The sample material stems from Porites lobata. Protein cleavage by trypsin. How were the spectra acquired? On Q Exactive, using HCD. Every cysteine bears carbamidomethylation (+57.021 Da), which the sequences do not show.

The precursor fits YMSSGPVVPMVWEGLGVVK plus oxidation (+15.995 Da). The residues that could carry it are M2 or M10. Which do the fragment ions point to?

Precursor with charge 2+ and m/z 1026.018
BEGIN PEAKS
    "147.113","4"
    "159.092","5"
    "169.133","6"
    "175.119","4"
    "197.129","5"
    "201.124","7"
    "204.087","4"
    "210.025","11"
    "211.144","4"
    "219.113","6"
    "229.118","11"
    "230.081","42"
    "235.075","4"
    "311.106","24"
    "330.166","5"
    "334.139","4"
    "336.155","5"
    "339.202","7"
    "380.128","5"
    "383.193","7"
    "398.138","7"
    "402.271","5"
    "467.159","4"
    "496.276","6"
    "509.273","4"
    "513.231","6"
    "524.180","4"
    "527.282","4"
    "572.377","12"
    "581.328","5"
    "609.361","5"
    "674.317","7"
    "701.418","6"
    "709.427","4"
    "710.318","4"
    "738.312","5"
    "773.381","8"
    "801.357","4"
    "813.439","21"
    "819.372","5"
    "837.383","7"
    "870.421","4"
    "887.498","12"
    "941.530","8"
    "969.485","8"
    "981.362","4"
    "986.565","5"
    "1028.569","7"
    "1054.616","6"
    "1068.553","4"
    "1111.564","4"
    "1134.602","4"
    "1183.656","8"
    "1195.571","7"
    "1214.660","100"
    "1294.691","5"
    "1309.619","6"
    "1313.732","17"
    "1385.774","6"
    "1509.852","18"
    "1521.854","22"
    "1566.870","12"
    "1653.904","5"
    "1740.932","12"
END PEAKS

The site is M2, and the peptide is written YM(ox)SSGPVVPMVWEGLGVVK. The fragment evidence, b2 at 311.106, y11 at 1214.660 and y14 at 1509.852, agrees with M2 but not with M10.

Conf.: 0.99
Fragment assignments:
1214.660: y11
311.106: b2
1509.852: y14
1313.732: y12
887.498: y8
1740.932: y17
572.377: y6
1566.870: y15
773.381: b8-CH4SO
837.383: b8
398.138: b3
674.317: b7-CH4SO
169.133: internal PV-CO
701.418: y7
819.372: b8-H2O
402.271: y4
738.312: b7
197.129: internal PV
1653.904: y16
986.565: y9
159.092: W immonium
380.128: b3-H2O
710.318: a7
235.075: internal M(ox)S
147.113: y1
467.159: b4-H2O
334.139: b3-CH4SO
524.180: b5-H2O